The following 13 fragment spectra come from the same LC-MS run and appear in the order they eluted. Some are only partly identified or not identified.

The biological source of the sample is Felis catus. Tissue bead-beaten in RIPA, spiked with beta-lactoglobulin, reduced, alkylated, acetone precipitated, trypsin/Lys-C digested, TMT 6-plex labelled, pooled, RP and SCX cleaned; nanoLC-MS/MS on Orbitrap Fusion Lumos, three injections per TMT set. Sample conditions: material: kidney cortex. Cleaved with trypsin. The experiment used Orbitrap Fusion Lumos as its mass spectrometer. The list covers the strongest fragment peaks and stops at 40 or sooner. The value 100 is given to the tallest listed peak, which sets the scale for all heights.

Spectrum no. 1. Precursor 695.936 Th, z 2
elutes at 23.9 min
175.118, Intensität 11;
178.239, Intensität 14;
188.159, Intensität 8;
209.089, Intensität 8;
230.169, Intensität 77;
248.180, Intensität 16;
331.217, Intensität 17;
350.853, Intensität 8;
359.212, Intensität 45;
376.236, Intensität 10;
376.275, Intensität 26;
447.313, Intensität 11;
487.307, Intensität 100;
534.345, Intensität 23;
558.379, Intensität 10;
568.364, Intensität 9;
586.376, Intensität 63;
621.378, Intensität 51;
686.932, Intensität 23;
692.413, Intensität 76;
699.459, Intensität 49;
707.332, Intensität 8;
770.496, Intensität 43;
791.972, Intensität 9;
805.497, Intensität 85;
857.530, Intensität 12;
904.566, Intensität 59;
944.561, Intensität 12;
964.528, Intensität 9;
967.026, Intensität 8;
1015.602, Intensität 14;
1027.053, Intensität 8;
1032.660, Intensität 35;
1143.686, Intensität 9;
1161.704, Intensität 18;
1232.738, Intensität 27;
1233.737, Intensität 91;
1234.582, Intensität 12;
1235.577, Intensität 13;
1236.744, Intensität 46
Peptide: EK(tmt)VLASSAK(tmt)
Posterior probability: 0.98
Modifications: a TMT 6/10/11-plex tag on K2 and a TMT 6/10/11-plex tag on K9 | Neutral mass: 1389.857 Da
Interpreted peaks: whole tag (230.17), y1+ (376.28), y2+ (447.31), b2+ (487.31), y3+ (534.35), a3+ (558.38), b3-H2O+ (568.36), b3+ (586.38), y4+ (621.38), precursor-H2O++ (686.93), y5+ (692.41), b4+ (699.46), b5+ (770.50), y6+ (805.50), b6+ (857.53), y7+ (904.57), b7+ (944.56), b8+ (1015.60)

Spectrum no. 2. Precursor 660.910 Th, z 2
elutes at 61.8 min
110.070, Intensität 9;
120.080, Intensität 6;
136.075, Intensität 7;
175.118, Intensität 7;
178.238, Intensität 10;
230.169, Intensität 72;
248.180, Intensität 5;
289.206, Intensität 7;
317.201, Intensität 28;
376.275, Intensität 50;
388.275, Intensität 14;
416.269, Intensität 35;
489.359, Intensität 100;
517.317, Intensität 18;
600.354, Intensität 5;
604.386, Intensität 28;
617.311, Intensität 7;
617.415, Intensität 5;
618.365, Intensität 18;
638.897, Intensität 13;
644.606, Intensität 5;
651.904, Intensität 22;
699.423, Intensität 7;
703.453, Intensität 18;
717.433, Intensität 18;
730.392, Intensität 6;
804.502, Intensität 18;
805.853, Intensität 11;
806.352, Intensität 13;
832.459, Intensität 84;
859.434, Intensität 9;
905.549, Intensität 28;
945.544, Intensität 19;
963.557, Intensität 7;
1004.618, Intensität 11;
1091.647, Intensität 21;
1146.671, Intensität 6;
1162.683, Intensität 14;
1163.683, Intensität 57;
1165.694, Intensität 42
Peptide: (tmt)-SVTTVDLK(tmt)
Posterior probability: 0.99
Modifications: a TMT 6/10/11-plex tag on the N-terminus and a TMT 6/10/11-plex tag on K8 | Neutral mass: 1319.805 Da
Interpreted peaks: whole tag (230.17), a1+ (289.21), b1+ (317.20), y1+ (376.28), a2+ (388.28), b2+ (416.27), y2+ (489.36), b3+ (517.32), b4-H2O+ (600.35), y3+ (604.39), b4+ (618.37), precursor-H2O++ (651.90), b5-H2O+ (699.42), y4+ (703.45), b5+ (717.43), y5+ (804.50), b6+ (832.46), y6+ (905.55), b7+ (945.54), y7+ (1004.62)

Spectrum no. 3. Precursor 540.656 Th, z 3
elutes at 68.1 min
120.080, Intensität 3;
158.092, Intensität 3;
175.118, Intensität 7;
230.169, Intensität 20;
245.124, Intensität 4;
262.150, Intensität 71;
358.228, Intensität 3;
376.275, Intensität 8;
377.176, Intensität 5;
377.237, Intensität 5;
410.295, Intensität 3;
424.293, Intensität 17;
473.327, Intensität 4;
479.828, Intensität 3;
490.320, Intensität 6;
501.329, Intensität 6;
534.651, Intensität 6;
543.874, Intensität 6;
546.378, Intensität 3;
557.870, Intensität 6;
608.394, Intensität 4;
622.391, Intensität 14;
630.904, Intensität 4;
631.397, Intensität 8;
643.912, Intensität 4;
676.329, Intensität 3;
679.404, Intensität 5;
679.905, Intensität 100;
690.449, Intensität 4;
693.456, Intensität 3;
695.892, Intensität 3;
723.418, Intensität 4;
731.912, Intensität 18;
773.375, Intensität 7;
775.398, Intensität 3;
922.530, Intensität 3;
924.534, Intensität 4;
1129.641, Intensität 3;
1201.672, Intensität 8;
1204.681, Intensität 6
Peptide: (tmt)-FLK(tmt)PGLEN(deam)SR
Posterior probability: 0.99
Modifications: a TMT 6/10/11-plex tag on the N-terminus, a TMT 6/10/11-plex tag on K3 and deamidation on N8 | Neutral mass: 1618.946 Da
Interpreted peaks: immonium F (120.08), y1-NH3+ (158.09), y1+ (175.12), whole tag (230.17), y2-NH3+ (245.12), y2+ (262.15), y3+ (377.18), b1+ (377.24), b3++ (424.29), b2+ (490.32), b5++ (501.33), precursor-H2O+++ (534.65), b6++ (557.87), b7++ (622.39), y6+ (676.33), b8++ (679.91), b9++ (723.42), y7+ (773.38)

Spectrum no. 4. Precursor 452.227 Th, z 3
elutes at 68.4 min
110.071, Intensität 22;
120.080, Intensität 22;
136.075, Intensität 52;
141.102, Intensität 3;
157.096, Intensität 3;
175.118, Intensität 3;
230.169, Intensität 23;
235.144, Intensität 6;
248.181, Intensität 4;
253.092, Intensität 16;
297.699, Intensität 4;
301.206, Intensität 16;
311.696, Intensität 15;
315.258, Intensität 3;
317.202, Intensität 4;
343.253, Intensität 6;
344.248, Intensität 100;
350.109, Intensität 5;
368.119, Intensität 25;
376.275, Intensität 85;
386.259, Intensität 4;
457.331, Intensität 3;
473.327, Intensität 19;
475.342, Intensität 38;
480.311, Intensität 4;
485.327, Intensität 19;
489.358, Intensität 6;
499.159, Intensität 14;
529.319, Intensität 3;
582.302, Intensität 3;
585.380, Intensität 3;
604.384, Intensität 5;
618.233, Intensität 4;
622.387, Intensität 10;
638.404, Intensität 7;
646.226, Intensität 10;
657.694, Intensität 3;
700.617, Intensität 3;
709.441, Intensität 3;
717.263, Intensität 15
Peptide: DHDMFAYVK(tmt)
Posterior probability: 0.99
Modifications: a TMT 6/10/11-plex tag on K9 | Neutral mass: 1353.659 Da
Interpreted peaks: immonium H (110.07), immonium F (120.08), immonium Y (136.08), whole tag (230.17), b2+ (253.09), b3-H2O+ (350.11), b3+ (368.12), y1+ (376.28), y2-H2O+ (457.33), y2+ (475.34), b4+ (499.16), a5+ (618.23), y3+ (638.40), b5+ (646.23), y4+ (709.44), b6+ (717.26)

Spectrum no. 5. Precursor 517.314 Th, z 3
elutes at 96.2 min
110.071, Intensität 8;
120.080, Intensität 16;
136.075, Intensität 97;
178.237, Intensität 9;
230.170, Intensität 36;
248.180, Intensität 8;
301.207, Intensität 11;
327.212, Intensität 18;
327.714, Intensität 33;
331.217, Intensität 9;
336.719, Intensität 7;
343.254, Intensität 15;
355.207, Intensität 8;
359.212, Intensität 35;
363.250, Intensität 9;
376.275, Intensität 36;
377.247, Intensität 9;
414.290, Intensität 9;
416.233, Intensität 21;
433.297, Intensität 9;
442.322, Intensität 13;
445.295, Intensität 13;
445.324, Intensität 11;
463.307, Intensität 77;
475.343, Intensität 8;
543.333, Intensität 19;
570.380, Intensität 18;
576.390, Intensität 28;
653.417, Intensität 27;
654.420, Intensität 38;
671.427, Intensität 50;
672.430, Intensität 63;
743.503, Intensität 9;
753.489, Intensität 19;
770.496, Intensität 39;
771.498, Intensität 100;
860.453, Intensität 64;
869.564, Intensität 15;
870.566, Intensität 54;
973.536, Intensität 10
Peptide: (tmt)-AIETTDIISK(tmt) with an M+1 precursor
Posterior probability: 0.99
Modifications: a TMT 6/10/11-plex tag on the N-terminus and a TMT 6/10/11-plex tag on K10 | Neutral mass: 1548.920 Da (M+1 peak)
Interpreted peaks: whole tag (230.17), b1+ (301.21), y1+ (376.28), b2+ (414.29), y2-H2O+ (445.30), y2+ (463.31), b3+ (543.33), y3+ (576.39), b6+ (860.45), b7+ (973.54)

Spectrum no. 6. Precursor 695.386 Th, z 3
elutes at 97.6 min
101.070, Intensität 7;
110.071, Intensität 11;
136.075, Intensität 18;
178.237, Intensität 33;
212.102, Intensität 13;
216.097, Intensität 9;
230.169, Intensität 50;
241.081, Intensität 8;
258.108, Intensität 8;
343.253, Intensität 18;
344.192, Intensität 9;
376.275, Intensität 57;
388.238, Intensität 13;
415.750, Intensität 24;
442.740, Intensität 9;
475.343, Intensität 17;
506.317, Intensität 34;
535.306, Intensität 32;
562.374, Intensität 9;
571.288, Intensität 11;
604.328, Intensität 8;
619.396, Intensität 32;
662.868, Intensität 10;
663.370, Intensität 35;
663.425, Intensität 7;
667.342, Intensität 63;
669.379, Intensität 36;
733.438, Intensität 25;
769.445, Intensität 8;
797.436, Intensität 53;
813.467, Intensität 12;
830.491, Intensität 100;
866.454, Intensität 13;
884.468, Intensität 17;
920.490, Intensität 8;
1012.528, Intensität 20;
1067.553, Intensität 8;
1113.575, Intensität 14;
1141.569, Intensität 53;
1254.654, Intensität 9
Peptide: (tmt)-LYYQSQELPNGSVK(tmt)
Posterior probability: 0.99
Modifications: a TMT 6/10/11-plex tag on the N-terminus and a TMT 6/10/11-plex tag on K14 | Neutral mass: 2083.136 Da
Interpreted peaks: immonium Q (101.07), immonium Y (136.08), PN internal (212.10), QS internal (216.10), whole tag (230.17), QE internal (258.11), b1+ (343.25), y1+ (376.28), y6++ (415.75), y2+ (475.34), b2+ (506.32), y3+ (562.37), y4+ (619.40), b3+ (669.38), y5+ (733.44), a4+ (769.45), b4+ (797.44), y6-NH3+ (813.47), y6+ (830.49), b5-H2O+ (866.45), b5+ (884.47), b6+ (1012.53), a7+ (1113.58), b7+ (1141.57), b8+ (1254.65)

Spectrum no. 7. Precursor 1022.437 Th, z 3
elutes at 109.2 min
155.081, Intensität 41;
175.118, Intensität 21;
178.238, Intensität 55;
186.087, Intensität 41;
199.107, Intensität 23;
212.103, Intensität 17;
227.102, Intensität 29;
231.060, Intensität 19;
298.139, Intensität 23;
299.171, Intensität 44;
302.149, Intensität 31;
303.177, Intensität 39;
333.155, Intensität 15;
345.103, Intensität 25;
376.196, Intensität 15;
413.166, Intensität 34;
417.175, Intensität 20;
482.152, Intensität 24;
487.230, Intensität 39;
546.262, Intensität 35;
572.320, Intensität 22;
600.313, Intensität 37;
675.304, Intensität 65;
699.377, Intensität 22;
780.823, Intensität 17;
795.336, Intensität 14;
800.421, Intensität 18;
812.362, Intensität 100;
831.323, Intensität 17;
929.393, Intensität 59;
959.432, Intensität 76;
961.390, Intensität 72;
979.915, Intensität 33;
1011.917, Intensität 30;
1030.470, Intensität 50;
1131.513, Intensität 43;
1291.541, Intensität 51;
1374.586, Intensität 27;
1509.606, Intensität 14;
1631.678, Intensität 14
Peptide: DDNPGFGQLVTPEADAM(ox)C(cam)TAFHENEQR
Posterior probability: 0.98
Modifications: oxidation on M17 and carbamidomethylation on C18 | Neutral mass: 3064.289 Da
Interpreted peaks: PG internal (155.08), y1+ (175.12), GQ internal (186.09), TP internal (199.11), NP internal (212.10), PE internal (227.10), b2+ (231.06), PEA internal (298.14), GQL internal (299.17), PGF internal (302.15), y2+ (303.18), FGQ internal (333.16), b3+ (345.10), PEAD internal (413.17), b5-NH3+ (482.15), PGFGQ internal (487.23), y4+ (546.26), PGFGQL internal (600.31), y5+ (675.30), y6-NH3+ (795.34), y6+ (812.36), b8+ (831.32), y16-CH4SO++ (929.39), y7+ (959.43), y16++ (961.39), y17-CH4SO++ (979.92), y17++ (1011.92), y8+ (1030.47), y9+ (1131.51), y10+ (1291.54), y11-CH4SO+ (1374.59), y12+ (1509.61), y14-CH4SO+ (1631.68)

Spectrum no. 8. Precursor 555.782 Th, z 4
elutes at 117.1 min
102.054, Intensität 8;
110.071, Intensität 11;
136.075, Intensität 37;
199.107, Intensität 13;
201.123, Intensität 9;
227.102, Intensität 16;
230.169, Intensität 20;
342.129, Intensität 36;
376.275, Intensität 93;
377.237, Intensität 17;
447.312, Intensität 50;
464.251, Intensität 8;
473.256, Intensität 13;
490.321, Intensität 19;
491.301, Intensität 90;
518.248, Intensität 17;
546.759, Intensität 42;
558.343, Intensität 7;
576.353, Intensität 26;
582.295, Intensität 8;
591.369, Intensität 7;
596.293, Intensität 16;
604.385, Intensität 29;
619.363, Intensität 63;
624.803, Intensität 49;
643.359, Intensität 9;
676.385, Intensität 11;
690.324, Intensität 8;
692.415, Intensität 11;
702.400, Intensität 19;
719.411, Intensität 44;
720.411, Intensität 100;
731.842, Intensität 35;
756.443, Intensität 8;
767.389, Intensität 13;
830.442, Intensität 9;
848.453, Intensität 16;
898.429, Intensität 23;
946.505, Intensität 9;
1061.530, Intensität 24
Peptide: (tmt)-EFNFMHGVGMTYEAK(tmt) with an M+1 precursor
Posterior probability: 0.98
Modifications: a TMT 6/10/11-plex tag on the N-terminus and a TMT 6/10/11-plex tag on K15 | Neutral mass: 2219.099 Da (M+1 peak)
Interpreted peaks: immonium E (102.05), immonium H (110.07), immonium Y (136.08), whole tag (230.17), y1+ (376.28), y2+ (447.31), b6++ (518.25), b7++ (546.76), y3-H2O+ (558.34), y3+ (576.35), b8++ (596.29), b9++ (624.80), b10++ (690.32), b11-H2O++ (731.84), b4+ (767.39), b5+ (898.43)

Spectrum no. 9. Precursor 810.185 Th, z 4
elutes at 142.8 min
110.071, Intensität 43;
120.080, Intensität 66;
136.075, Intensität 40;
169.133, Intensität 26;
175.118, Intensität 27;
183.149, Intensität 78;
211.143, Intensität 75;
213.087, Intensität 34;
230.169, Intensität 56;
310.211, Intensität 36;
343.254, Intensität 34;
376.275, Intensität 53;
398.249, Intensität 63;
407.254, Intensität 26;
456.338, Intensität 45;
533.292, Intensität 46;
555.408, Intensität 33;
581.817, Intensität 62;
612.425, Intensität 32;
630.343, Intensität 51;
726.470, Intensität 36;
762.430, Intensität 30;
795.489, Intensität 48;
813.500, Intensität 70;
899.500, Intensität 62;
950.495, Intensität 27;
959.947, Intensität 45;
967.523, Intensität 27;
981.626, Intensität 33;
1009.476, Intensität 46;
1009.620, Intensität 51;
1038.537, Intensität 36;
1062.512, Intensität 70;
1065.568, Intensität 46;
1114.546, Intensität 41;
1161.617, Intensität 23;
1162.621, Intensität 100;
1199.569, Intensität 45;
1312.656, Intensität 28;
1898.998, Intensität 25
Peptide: (tmt)-ILVGNSPVPIVFENTDLHSYVVMNHGR with an M+1 precursor
Posterior probability: 0.99
Modifications: a TMT 6/10/11-plex tag on the N-terminus | Neutral mass: 3236.711 Da (M+1 peak)
Interpreted peaks: immonium H (110.07), immonium F (120.08), immonium Y (136.08), y1+ (175.12), PI-CO internal (183.15), PI internal (211.14), whole tag (230.17), VPI internal (310.21), b1+ (343.25), b2+ (456.34), b3+ (555.41), b4+ (612.43), b5+ (726.47), b6-H2O+ (795.49), b6+ (813.50), y16++ (959.95), a8+ (981.63), y17++ (1009.48), b8+ (1009.62), y9+ (1062.51), y19++ (1114.55), y10+ (1199.57), y11+ (1312.66)

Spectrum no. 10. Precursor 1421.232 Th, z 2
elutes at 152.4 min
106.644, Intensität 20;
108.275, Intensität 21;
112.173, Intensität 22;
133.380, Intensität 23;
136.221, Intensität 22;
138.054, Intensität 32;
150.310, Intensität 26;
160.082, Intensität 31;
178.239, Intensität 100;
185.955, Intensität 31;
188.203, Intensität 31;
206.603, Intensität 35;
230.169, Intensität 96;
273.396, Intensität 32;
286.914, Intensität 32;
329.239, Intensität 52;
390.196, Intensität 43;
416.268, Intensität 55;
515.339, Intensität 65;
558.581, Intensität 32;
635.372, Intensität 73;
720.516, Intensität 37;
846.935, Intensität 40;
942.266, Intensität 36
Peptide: no reliable match
Neutral mass: 2840.449 Da

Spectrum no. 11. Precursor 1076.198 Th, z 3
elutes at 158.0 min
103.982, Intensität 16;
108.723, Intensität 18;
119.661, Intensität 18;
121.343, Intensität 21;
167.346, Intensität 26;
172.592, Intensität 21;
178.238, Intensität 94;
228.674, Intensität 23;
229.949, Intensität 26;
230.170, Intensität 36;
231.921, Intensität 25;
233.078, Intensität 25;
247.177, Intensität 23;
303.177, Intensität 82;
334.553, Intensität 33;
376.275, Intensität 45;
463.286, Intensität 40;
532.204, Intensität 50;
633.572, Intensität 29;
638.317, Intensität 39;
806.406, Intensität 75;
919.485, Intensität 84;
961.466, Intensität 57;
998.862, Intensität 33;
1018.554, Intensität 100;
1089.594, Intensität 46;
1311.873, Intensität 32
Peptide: (tmt)-YMNPAIVAPDGFDIIDMTAGGQITSDQR with an M+1 precursor
Posterior probability: 0.90
Modifications: a TMT 6/10/11-plex tag on the N-terminus | Neutral mass: 3225.572 Da (M+1 peak)
Interpreted peaks: whole tag (230.17), y2+ (303.18), PDGFD internal (532.20), b3+ (638.32), b5+ (806.41), b6+ (919.49), y9+ (961.47), b7+ (1018.55), b8+ (1089.59)

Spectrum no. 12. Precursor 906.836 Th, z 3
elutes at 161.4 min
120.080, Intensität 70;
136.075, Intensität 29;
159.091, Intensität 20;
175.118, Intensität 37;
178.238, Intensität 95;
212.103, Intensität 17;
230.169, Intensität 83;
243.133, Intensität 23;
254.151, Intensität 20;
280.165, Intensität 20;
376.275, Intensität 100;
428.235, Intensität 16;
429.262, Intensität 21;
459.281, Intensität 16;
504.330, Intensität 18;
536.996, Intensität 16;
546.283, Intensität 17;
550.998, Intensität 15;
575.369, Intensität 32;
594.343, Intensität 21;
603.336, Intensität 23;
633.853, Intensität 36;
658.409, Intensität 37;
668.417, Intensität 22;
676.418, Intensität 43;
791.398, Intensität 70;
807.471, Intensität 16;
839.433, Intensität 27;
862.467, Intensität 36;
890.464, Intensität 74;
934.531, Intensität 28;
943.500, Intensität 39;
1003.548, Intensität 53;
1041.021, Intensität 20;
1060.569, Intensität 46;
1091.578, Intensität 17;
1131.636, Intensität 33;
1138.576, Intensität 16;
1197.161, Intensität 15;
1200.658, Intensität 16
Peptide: (tmt)-ELMMGVLGPLSIDPNMLTAQK(tmt) with an M+2 precursor
Posterior probability: 0.99
Modifications: a TMT 6/10/11-plex tag on the N-terminus and a TMT 6/10/11-plex tag on K21 | Neutral mass: 2717.486 Da (M+2 peak)
Interpreted peaks: whole tag (230.17), y1+ (376.28), y2+ (504.33), y3+ (575.37), b3+ (603.34), y4-H2O+ (658.41), y4+ (676.42), b5+ (791.40), a6+ (862.47), b6+ (890.46), b7+ (1003.55), b8+ (1060.57), y8+ (1131.64)

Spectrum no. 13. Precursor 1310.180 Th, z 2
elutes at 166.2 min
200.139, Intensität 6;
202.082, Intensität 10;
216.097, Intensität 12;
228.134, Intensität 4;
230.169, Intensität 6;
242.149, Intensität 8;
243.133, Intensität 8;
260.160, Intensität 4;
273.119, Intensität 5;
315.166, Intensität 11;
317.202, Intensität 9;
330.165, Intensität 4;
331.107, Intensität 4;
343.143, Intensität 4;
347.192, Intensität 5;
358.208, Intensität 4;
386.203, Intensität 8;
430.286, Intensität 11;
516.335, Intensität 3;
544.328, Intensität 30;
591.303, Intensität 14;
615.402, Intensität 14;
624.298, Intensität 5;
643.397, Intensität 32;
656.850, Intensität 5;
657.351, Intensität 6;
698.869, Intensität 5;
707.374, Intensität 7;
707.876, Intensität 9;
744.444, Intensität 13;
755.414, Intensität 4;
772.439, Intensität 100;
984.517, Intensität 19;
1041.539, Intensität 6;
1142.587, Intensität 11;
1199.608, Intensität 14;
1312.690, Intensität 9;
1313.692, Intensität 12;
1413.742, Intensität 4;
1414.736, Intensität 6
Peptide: (tmt)-SLNVEPDGTGLTC(cam)SLASNIISQL with an M+1 precursor
Posterior probability: 0.98
Modifications: a TMT 6/10/11-plex tag on the N-terminus and carbamidomethylation on C13 | Neutral mass: 2618.345 Da (M+1 peak)
Interpreted peaks: LN-CO internal (200.14), SN internal (202.08), SQ internal (216.10), LN internal (228.13), whole tag (230.17), y2-H2O+ (242.15), y2-NH3+ (243.13), y2+ (260.16), ASN internal (273.12), SNI internal (315.17), b1+ (317.20), y3-NH3+ (330.17), y3+ (347.19), LASN internal (386.20), b2+ (430.29), a3+ (516.34), b3+ (544.33), a4+ (615.40), b4+ (643.40), a5+ (744.44), b5-NH3+ (755.41), b5+ (772.44), b7+ (984.52), b8+ (1041.54), b9+ (1142.59), b10+ (1199.61), b11+ (1312.69), b11+ 13C (1313.69), b12+ (1413.74), b12+ 13C (1414.74)